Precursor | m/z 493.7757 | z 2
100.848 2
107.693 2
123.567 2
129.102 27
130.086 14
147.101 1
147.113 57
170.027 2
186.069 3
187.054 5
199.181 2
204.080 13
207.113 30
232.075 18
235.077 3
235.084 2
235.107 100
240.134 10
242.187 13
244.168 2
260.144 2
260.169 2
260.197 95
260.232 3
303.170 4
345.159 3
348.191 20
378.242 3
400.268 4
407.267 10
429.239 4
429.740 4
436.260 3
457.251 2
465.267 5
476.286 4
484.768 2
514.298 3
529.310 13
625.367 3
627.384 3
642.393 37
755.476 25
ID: GC(+71.04)ILERPK
How sure: 0.75
Other possibilities: anything else 0.25
Ion assignments: y1-H2O+ 129.10; y1-NH3+ 130.09; y1+ 147.11; a2+ 204.08; b2+ 232.08; y2+ 244.17; b3+ 345.16; y6++ 378.24; y3+ 400.27; y7++ 465.27; precursor-H2O++ 484.77; y4+ 529.31; y5-NH3+ 625.37; y5+ 642.39; y6+ 755.48

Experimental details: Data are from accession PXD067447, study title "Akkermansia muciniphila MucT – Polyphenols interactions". Derived from Akkermansia muciniphila ATCC BAA-835. Conditions of this sample: strain: MucT (ATCC BAA-835); material: cells; medium: basal medium; treatment: vehicle control; time: 21 h. Digestion of the proteins employed trypsin. Precursors were fragmented using HCD; instrument: Orbitrap Exploris 480.